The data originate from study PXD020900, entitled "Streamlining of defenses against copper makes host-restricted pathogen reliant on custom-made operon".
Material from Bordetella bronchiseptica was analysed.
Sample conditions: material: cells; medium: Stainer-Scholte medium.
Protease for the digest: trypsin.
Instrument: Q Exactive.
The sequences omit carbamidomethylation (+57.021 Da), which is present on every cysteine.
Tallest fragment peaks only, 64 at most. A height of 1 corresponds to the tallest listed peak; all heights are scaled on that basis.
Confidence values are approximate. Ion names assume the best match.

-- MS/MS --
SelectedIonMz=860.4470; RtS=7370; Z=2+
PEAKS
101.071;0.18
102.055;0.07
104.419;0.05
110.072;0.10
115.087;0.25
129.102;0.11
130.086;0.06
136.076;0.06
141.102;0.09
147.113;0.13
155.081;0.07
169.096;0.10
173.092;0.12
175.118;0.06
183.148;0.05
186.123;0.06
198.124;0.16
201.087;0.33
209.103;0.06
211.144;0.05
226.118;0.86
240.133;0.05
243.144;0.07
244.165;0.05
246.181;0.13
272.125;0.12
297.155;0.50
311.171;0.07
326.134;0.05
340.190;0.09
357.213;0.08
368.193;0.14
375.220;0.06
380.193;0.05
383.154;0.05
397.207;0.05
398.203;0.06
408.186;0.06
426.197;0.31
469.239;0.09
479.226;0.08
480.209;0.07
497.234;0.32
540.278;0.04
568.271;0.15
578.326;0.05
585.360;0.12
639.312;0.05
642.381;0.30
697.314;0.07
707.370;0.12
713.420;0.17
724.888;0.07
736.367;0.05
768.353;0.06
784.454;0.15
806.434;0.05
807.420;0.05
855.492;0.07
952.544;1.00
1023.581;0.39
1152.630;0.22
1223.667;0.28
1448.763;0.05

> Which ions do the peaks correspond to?
101.071	immonium Q
102.055	immonium E
129.102	y1-H2O+
130.086	y1-NH3+
141.102	internal-AP-CO
147.113	y1+
155.081	internal-GP
169.096	internal-AP
173.092	a2+
183.148	internal-PI-CO
198.124	internal-PQ-CO
201.087	b2+
211.144	internal-PI
226.118	internal-PQ
240.133	internal-APA
246.181	y2+
272.125	b3+
297.155	internal-APQ
311.171	internal-APAA
357.213	y3-H2O+
368.193	internal-APQA
375.220	y3+
397.207	internal-GPIE
426.197	internal-EAPQ
469.239	a5+
479.226	b5-H2O+
480.209	b5-NH3+
497.234	b5+
540.278	a6+
568.271	b6+
585.360	y5+
642.381	y6+
697.314	b7+
713.420	y7+
724.888	y15++
768.353	b8+
784.454	y8+
855.492	y9+
952.544	y10+
1023.581	y11+
1152.630	y12+
1223.667	y13+
1448.763	y15+

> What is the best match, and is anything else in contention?
  AEAPQAEAPAAAGPIEVK, high, 99%